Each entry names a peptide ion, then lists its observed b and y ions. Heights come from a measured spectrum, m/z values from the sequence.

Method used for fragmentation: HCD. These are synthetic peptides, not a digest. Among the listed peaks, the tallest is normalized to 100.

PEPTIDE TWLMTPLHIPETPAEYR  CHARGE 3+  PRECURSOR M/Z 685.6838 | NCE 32
175.119 19 y1
288.134 51 b2
338.182 10 y2
401.218 9 b3
481.733 4 y8++
606.804 8 y10++
633.307 5 b5
635.315 13 y5
711.872 10 y12++
736.362 11 y6
762.396 7 y13++
827.917 5 y14++
884.459 17 y15++
962.458 100 y8
1075.542 13 y9
1212.601 6 y10

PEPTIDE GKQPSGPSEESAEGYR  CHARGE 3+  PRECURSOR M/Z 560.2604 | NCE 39
175.119 54 y1
186.124 40 b2
314.182 33 b3
338.182 16 y2
395.204 75 y3
524.246 52 y4
555.289 13 b6
595.283 54 y5
682.315 100 y6
811.358 40 y7
868.416 18 b9
940.401 19 y8
1027.433 16 y9

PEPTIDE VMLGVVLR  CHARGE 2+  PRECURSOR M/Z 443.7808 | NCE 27
175.119 4 y1
231.116 31 b2
243.674 1 y4++
288.203 2 y2
328.726 4 y6++
344.200 2 b3
387.271 9 y3
394.247 2 y7++
401.222 2 b4
486.340 7 y4
500.290 1 b5
543.361 54 y5
656.445 100 y6
787.486 15 y7

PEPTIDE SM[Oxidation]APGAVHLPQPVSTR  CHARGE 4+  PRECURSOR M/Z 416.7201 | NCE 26
175.119 38 y1
235.075 58 b2
280.164 49 y5++
306.112 45 b3
363.199 100 y3
384.179 16 b8++
440.721 60 b9++
460.186 8 b5
462.267 32 y4
489.247 8 b10++
553.277 29 b11++
559.320 43 y5
880.435 10 b9

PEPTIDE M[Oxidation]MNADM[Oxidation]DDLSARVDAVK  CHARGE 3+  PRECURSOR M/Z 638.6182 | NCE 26
147.113 9 y1
246.181 1 y2
279.083 24 b2
317.218 7 y3
393.126 9 b3
423.246 1 y8++
464.163 5 b4
479.788 11 y9++
537.301 6 y10++
579.190 1 b5
594.815 8 y11++
668.332 15 y12++
725.846 31 y13++
761.364 40 y14++
818.386 100 y15++
834.837 5 b15++
883.906 18 y16++
958.568 1 y9

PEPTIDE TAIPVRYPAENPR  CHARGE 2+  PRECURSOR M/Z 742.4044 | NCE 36
173.092 30 b2
175.119 100 y1
272.172 11 y2
386.215 14 y3
515.257 11 y4
599.820 24 y10++
683.347 26 y6
846.410 13 y7
1098.594 20 b10
1212.637 20 b11

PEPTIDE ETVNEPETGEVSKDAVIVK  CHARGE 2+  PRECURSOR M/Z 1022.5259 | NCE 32
147.113 17 y1
231.098 14 b2
246.181 30 y2
359.265 13 y3
529.371 12 y5
573.251 20 b5
736.404 57 y14++
857.947 11 y16++
859.525 20 y8
907.481 15 y17++
958.593 22 y9
1144.657 21 y11
1245.705 19 y12
1471.800 100 y14
1600.843 11 y15